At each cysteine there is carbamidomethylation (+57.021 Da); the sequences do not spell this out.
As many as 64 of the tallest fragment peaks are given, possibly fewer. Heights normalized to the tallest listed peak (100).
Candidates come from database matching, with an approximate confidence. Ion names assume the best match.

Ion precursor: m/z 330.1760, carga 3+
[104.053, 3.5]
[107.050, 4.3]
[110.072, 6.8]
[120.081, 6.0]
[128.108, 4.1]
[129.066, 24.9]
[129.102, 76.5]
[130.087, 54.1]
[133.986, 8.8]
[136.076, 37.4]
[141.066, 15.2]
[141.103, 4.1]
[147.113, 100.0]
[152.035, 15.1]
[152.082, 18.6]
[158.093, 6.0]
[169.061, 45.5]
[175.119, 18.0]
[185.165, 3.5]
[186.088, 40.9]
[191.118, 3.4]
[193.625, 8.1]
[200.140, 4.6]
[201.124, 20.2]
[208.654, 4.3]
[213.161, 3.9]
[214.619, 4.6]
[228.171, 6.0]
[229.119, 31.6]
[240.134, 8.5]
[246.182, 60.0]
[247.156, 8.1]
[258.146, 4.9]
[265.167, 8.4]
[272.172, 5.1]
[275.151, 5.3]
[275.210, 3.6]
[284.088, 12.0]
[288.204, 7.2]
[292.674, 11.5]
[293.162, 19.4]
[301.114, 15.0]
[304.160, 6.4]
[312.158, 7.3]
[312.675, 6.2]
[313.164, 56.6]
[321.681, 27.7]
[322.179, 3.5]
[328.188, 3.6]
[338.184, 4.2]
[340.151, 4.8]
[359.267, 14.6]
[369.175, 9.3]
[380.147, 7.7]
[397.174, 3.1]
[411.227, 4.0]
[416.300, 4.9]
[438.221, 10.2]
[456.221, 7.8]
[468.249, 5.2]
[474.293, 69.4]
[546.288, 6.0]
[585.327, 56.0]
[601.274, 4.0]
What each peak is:
y1: 147.113
y2: 275.210
b2: 293.162
b3: 456.221
y1-H2O: 129.102
y1-NH3: 130.087
y3-H2O^2: 193.625
y4-H2O^2: 258.146
b2-H2O: 275.151
b3-H2O: 438.221
a1: 152.082
a2: 265.167
H immonium: 110.072
Y immonium: 136.076
Candidate sequences:
  [Acetyl]-HLYEEKK: long shot, 30%
Measured neutral mass: 987.506 Da

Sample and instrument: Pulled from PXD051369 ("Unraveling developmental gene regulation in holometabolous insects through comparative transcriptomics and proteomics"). The biological source of the sample is Bombyx mori. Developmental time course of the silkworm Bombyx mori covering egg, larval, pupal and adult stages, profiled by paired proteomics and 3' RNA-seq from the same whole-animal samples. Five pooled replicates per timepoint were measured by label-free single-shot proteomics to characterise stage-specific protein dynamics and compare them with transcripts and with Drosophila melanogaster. Recorded for this sample: material: whole animal; time: pupa, day 3 post-pupation; stage: pupa. The proteins were cleaved with trypsin. Note that the data were acquired on Orbitrap Exploris 480 with HCD fragmentation.